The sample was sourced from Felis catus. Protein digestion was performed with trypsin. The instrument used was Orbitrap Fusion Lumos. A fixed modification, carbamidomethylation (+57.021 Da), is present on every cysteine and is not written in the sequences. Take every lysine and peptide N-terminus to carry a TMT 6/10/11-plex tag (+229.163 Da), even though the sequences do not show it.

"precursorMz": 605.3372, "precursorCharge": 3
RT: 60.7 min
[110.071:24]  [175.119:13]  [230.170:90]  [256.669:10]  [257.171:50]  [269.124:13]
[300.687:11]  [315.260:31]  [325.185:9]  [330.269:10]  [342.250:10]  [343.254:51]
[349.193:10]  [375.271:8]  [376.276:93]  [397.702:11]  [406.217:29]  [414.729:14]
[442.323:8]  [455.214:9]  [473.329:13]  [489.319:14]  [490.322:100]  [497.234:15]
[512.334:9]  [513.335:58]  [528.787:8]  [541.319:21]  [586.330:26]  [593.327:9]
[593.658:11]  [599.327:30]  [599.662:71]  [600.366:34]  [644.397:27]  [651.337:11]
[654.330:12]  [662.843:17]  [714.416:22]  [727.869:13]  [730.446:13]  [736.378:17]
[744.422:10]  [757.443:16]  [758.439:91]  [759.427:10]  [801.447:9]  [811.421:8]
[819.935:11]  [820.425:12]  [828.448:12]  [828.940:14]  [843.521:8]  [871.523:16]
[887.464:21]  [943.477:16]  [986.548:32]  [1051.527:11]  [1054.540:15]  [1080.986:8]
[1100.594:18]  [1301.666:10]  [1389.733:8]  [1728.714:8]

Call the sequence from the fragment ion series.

Precursor m/z 605.3372 at 3+ works out to 1812.990 Da neutral mass.

y series | from C-terminus | start H2O + H+ (19.018):
y1 376.276: +357.258 = K(+229.16)
y2 513.335: +137.059 = H
y3 600.366: +87.031 = S
y4 714.416: +114.050 = N
y5 828.448: +114.032 = N
y6 943.477: +115.029 = D
What remains between the final y ion and the whole peptide (MH+)? 870.52 = residues not identified by this step

With a proton (1.007) as the starting point, the b ladder from the N-terminus reads:
b1 343.254: +342.247 = L/I with the terminal +229.16
b2 490.322: +147.068 = F
b4 644.397: +154.075 = a gap, perhaps G + P
b5 758.439: +114.042 = N
b6 871.523: +113.084 = L/I
b7 986.548: +115.025 = D
b8 1100.594: +114.046 = N
b10 1301.666: +201.072 = a gap, perhaps N + S
Between the last b ion and the whole peptide (MH+ - H2O): 494.32 = a gap, perhaps H + K(+229.16)

Reading, N- to C-terminus: LF(154.075 Da)NLDNNSHK (unresolved stretches are given as masses). Read L as L or I.

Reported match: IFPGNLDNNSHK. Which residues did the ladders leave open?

The gap of 154.075 is PG, calculated 154.074.
Its calculated mass is 1812.989 Da, and the precursor gives 1812.990.

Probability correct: 0.99
Fragment matches: 110.071 (Imm-H) | 230.170 (cleaved tag) | 257.171 (y2++) | 269.124 (int(PGN)) | 300.687 (y3++) | 315.260 (a1+) | 343.254 (b1+) | 349.193 (y4-NH3++) | 376.276 (y1+) | 406.217 (y5-NH3++) | 414.729 (y5++) | 490.322 (b2+) | 497.234 (int(PGNLD)) | 513.335 (y2+) | 528.787 (y7++) | 599.327 (parent-H2O+++) | 599.662 (parent-NH3+++) | 600.366 (y3+) | 644.397 (b4+) | 654.330 (y10-NH3++) | 662.843 (y10++) | 714.416 (y4+) | 727.869 (y11-NH3++) | 730.446 (a5+) | 736.378 (y11++) | 758.439 (b5+) | 811.421 (y5-NH3+) | 828.448 (y5+) | 871.523 (b6+) | 943.477 (y6+) | 986.548 (b7+) | 1100.594 (b8+) | 1301.666 (b10+)